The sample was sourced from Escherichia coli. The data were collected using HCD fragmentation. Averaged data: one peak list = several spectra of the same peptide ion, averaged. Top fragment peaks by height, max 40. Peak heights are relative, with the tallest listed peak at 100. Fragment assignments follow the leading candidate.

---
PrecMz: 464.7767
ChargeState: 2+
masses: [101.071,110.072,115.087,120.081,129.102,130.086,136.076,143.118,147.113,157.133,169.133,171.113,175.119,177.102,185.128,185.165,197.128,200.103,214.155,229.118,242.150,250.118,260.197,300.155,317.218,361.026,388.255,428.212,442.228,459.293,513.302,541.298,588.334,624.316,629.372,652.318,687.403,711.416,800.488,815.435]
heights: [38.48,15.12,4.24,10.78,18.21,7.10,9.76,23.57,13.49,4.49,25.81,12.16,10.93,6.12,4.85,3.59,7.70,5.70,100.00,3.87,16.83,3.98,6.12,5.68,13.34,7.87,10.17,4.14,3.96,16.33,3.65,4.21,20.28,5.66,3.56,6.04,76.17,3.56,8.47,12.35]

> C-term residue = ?
K (lysine).

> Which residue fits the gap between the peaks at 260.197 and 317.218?
The distance between the peaks is 57.021, which fits the residue mass of glycine (G), 57.021.

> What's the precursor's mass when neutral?
Subtract 1.00728 from the m/z and multiply the result by 2: 927.539 Da.

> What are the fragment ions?
147.113	y1
260.197	y2
317.218	y3
388.255	y4
459.293	y5
588.334	y6
687.403	y7
800.488	y8
242.150	b2
541.298	b5
129.102	y1-H2O
130.086	y1-NH3
101.071	a1
214.155	a2
513.302	a5
143.118	int(GL-CO)
171.113	int(GL)
200.103	int(AAG)
229.118	int(VE)
300.155	int(VEA)

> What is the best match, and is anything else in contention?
{"(+57.02)-AIVEAAGLK": "99%"}

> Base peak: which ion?
Peak at m/z 214.155, assigned a2: the first 2 residues (AI), charge 1+, minus CO.

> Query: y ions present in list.
y1, y2, y3, y4, y5, y6, y7 and y8.

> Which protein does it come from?
2-iminobutanoate/2-iminopropanoate deaminase (ridA, P0AF93), residues 59 to 67.